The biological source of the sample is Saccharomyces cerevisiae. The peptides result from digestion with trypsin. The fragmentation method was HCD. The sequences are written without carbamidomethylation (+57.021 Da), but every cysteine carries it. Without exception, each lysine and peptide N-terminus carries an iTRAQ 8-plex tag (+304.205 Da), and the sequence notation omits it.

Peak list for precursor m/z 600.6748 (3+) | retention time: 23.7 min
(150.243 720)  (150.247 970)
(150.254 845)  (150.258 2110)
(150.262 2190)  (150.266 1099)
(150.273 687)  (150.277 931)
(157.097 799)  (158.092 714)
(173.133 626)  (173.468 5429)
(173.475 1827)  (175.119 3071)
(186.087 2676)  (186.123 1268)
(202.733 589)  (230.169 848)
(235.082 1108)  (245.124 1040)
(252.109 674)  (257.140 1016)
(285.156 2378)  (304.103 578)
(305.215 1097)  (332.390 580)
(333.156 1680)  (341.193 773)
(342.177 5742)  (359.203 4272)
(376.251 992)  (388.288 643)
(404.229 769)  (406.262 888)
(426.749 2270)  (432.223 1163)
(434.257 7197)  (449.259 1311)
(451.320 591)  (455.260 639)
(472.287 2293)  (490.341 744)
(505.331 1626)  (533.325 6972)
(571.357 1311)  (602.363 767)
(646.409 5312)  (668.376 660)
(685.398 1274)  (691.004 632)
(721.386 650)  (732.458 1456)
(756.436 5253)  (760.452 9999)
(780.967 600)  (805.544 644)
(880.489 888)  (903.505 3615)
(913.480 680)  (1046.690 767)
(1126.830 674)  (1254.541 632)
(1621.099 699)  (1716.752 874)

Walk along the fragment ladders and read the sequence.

The neutral mass of the precursor (m/z 600.6748, 3+) is 1799.003 Da.

y series | from C-terminus | start H2O + H+ (19.018):
y1 175.119: +156.101 = R
y3 359.203: +184.084 = a gap consistent with P + S
y4 472.287: +113.084 = L/I
y5 571.357: +99.070 = V
y6 685.398: +114.041 = N
y7 756.436: +71.038 = A
y8 903.505: +147.069 = F
Remaining mass between the last y ion and MH+: 896.50 = a gap that this step does not resolve

b ions: N-terminus first, starting mass one proton (1.007):
b1 434.257: +433.250 = E with the terminal +304.21
b2 533.325: +99.068 = V
b3 646.409: +113.084 = L/I
b4 760.452: +114.043 = N

Between the cleavages of b 760.452 and y 903.505, by the precursor mass: 137.06 = H

Partial sequence: EVLNHFANVL(184.084 Da)R. Each L may be isoleucine.

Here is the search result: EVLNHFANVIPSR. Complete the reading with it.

Gap 184.084 -> PS (184.085)
The peptide's calculated mass is 1799.000 Da.

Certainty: near certain, 99%
Assigned peaks: 760.452 [b4], 434.257 [b1], 533.325 [b2], 342.177 [y3-NH3], 646.409 [b3], 756.436 [y7], 359.203 [y3], 903.505 [y8], 175.119 [y1], 186.087 [int. AN], 285.156 [int. ANV], 472.287 [y4], 333.156 [int. FAN], 505.331 [a2], 732.458 [a4], 449.259 [b5++], 571.357 [y5], 685.398 [y6], 432.223 [int. FANV], 305.215 [whole tag], 245.124 [y2-NH3], 406.262 [a1], 880.489 [b5-NH3], 341.193 [y3-H2O], 158.092 [y1-NH3], 252.109 [int. NH], 668.376 [y6-NH3], 455.260 [y4-NH3]